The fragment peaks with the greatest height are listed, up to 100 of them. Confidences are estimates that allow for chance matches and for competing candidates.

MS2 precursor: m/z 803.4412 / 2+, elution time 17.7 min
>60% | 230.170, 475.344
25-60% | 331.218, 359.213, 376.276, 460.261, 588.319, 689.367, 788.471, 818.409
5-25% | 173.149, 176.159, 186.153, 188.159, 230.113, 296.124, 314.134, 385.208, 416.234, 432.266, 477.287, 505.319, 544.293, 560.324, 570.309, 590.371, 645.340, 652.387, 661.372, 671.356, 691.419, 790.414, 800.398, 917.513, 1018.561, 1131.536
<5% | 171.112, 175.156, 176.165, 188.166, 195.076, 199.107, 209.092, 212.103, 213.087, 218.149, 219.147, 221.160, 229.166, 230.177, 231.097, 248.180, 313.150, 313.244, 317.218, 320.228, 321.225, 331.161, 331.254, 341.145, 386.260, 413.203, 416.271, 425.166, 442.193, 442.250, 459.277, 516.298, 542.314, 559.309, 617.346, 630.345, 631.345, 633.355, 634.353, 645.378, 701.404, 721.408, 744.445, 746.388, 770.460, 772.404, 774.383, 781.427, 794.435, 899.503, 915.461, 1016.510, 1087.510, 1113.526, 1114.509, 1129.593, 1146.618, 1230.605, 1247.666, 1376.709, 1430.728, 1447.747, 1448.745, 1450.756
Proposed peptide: (tmt)-ETQTEPTDVK(tmt) [99%]
Formula: C63[13C]8H118N14[15N]2O25
Calculated mass: 1604.8663 Da
Precursor mass error: +1.0 ppm
Bonds covered: 9 of 9
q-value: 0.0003
Taxon: Rattus norvegicus
Observed mass: 1604.868 Da
Order not fixed by the main ion series: none
Peak assignments:
230.17,tag ion
475.34,y2
376.28,y1
788.47,y5
359.21,b1
588.32,b3
818.41,b5
331.22,a1
460.26,b2
689.37,b4
1131.54,b8
560.32,a3
790.41,a5
314.13,int PTD
661.37,a4
432.27,a2
590.37,y3
671.36,b4-H2O
1018.56,y7
230.11,int TQ
296.12,int PTD-H2O
800.40,b5-H2O
917.51,y6
570.31,b3-H2O
691.42,y4
413.20,int PTDV
313.15,int TQT-H2O
442.25,b2-H2O
1113.53,b8-H2O
794.44,precursor-H2O^2
899.50,y6-H2O
1247.67,y9
770.46,y5-H2O
1230.61,b9
331.16,int TQT
212.10,int TQ-H2O
213.09,int TE-H2O
915.46,b6
199.11,int PT
1114.51,b8-NH3
1129.59,y8-NH3
1016.51,b7
1146.62,y8
171.11,int PT-CO
231.10,int TE

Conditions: The origin of the sample is Rattus norvegicus. Recorded for this sample: material: whole brain. Digestion of the proteins employed trypsin. Instrument used: Orbitrap Fusion. Fragmentation used: HCD.